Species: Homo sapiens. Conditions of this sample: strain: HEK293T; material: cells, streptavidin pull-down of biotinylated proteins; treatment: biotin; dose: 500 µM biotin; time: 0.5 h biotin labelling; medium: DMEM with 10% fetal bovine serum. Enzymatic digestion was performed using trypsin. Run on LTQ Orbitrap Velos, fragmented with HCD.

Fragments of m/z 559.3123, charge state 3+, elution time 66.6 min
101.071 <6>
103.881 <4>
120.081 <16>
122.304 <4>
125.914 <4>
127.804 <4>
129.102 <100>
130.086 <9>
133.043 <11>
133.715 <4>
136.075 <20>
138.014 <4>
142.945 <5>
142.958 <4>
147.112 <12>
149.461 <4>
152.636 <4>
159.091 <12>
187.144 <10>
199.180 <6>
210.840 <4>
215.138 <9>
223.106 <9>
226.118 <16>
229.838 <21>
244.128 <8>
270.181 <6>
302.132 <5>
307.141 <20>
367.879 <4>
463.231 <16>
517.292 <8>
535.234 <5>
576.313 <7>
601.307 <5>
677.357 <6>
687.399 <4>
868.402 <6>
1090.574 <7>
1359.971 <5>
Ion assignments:
147.112  y1 +K
307.141  y2 +C(cam)
463.231  y4 +GV
576.313  y5 +L
677.357  y6 +T
1090.574  y9 +LWN
244.128  b2 +DK
129.102  y1-H2O
130.086  y1-NH3
226.118  b2-H2O
270.181  int. LGV
133.043  immonium C(cam)
159.091  immonium W
Candidate: DKTIKLWNTLGVC(cam)K (prob. 0.99)
Formula: C75H126N20O21S
Monoisotopic mass: 1674.9127 Da
Error: +1.4 ppm
Share of listed intensity explained: 56%
Cleavages seen: 7 of 13
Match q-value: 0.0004
Order not shown by the fragments: D1-K2, T3-K5, L6-N8, G11-V12